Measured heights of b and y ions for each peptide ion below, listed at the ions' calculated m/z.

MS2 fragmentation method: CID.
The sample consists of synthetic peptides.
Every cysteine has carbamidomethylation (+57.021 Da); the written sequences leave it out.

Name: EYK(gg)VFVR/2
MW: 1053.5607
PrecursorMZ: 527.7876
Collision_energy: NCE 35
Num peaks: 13
175.119 23 y1
260.666 5 y4^2+
274.187 22 y2
293.113 5 b2
381.735 42 y5^2+
421.256 100 y3
440.732 1 b6^2+
463.266 6 y6^2+
535.251 16 b3
634.320 6 b4
762.462 20 y5
781.388 3 b5
880.456 7 b6

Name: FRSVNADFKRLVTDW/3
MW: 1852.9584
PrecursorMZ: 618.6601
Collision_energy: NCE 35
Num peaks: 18
205.097 7 y1
320.124 6 y2
421.172 2 y3
459.264 2 y7^2+
469.230 4 b8^2+
532.798 52 y8^2+
533.277 56 b9^2+
604.320 4 b5
667.870 6 b11^2+
675.357 4 b6
717.404 48 b12^2+
767.928 9 b13^2+
775.902 4 y13^2+
789.425 11 y6
790.384 80 b7
825.442 100 b14^2+
917.520 4 y7
937.453 4 b8

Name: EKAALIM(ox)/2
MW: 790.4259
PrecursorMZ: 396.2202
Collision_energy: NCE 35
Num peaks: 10
166.053 100 y1
258.145 2 b2
279.137 57 y2
313.697 3 b6^2+
329.182 3 b3
331.699 2 y6^2+
463.258 6 y4
513.303 8 b5
534.296 27 y5
626.387 16 b6

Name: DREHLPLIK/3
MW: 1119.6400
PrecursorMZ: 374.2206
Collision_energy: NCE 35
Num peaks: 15
147.113 6 y1
235.670 27 y4^2+
260.197 6 y2
269.622 23 b4^2+
292.213 12 y5^2+
326.164 61 b5^2+
360.742 4 y6^2+
431.233 24 b7^2+
470.334 100 y4
487.775 16 b8^2+
503.314 1 y8^2+
538.237 61 b4
583.418 7 y5
651.321 15 b5
861.458 2 b7

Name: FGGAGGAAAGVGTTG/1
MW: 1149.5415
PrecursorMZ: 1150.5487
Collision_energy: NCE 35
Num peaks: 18
434.225 1 y5
491.246 6 y6
518.236 3 b7
562.283 12 y7
589.273 12 b8
633.320 14 y8
660.310 29 b9
704.357 3 y9
717.331 15 b10
761.379 5 y10
816.400 100 b11
818.400 14 y11
873.421 15 b12
889.437 7 y12
946.459 18 y13
974.469 30 b13
1003.480 3 y14
1075.517 52 b14

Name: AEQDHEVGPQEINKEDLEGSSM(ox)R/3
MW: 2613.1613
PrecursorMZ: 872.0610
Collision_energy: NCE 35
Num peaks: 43
329.146 14 b3
444.173 7 b4
482.212 7 b9^2+
496.218 4 y4
546.241 7 b10^2+
553.240 46 y5
581.231 25 b5
584.269 11 y10^2+
610.763 14 b11^2+
641.291 25 y11^2+
667.305 18 b12^2+
682.282 43 y6
697.833 29 y12^2+
710.274 61 b6
724.326 25 b13^2+
762.354 14 y13^2+
788.374 18 b14^2+
795.367 50 y7
809.342 100 b7
826.383 18 y14^2+
852.895 36 b15^2+
866.364 7 b8
903.420 79 y16^2+
910.393 89 y8
952.955 61 y17^2+
963.417 7 b9
966.950 11 b17^2+
1017.476 36 y18^2+
1031.472 29 b18^2+
1039.436 50 y9
1059.982 7 b19^2+
1086.005 61 y19^2+
1091.475 14 b10
1103.498 11 b20^2+
1143.519 36 y20^2+
1147.014 11 b21^2+
1167.531 11 y10
1207.548 7 y21^2+
1220.518 43 b11
1281.574 18 y11
1333.602 32 b12
1394.658 7 y12
1447.645 18 b13

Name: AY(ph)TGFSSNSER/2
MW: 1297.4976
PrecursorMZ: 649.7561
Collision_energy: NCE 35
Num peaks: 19
304.162 5 y2
315.074 55 b2
391.194 13 y3
416.122 33 b3
473.143 10 b4
492.723 3 y9^2+
505.237 19 y4
592.269 52 y5
614.238 8 y10^2+
620.212 31 b5
679.301 65 y6
707.244 10 b6
794.276 7 b7
826.369 23 y7
883.390 64 y8
908.319 8 b8
984.438 100 y9
995.351 3 b9
1124.393 7 b10